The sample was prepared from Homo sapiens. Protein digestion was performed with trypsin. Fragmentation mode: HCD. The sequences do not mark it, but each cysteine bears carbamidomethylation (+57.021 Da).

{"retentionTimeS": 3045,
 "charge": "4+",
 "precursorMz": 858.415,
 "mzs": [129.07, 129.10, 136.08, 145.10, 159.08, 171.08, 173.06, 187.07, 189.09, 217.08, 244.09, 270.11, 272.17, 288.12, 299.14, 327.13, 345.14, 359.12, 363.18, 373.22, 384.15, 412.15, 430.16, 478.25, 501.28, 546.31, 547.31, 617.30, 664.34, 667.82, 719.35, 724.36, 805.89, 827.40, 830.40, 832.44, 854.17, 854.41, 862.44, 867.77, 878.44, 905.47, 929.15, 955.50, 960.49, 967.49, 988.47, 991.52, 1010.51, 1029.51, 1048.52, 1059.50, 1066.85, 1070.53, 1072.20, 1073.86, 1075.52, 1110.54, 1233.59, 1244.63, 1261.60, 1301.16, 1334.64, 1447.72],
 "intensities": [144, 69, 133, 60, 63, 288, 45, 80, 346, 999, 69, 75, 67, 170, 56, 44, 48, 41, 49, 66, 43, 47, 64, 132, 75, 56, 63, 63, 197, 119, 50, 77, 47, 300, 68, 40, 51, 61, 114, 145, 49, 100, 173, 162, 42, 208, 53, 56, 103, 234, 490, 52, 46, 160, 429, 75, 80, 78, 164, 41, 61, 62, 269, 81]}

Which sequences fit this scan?
TDAGGEDAILQTRTYDLYITYDKYYQTPR [0.99]

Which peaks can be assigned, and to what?
129.07 int AG | 136.08 imm(Y) | 159.08 int DA-CO | 187.07 int DA | 189.09 a2 | 217.08 b2 | 244.09 int DAG | 270.11 b3-H2O | 272.17 y2 | 288.12 b3 | 327.13 b4-H2O | 345.14 b4 | 359.12 int GGED | 373.22 y3 | 384.15 b5-H2O | 478.25 y7++ | 501.28 y4 | 617.30 y9++ | 664.34 y5 | 667.82 y10++ | 724.36 y11++ | 805.89 y12++ | 827.40 y6 | 862.44 y13++ | 867.77 y20+++ | 905.47 y21+++ | 929.15 y22+++ | 955.50 y7 | 967.49 y23+++ | 1010.51 y24+++ | 1029.51 y25+++ | 1048.52 y26+++ | 1070.53 y8 | 1072.20 y27+++ | 1110.54 y28+++ | 1233.59 y9 | 1301.16 y20++ | 1334.64 y10 | 1447.72 y11

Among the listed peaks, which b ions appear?
b2, b3 and b4.

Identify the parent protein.
Ubiquitin-like-conjugating enzyme ATG3 (ATG3, Q9NT62), residues 186 to 214.

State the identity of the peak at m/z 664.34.
The peak at m/z 664.34 is assigned to y5, which represents the last 5 residues (YQTPR), charge 1+.

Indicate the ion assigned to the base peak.
Peak m/z 217.08 -> b2: the first 2 residues (TD), charge 1+.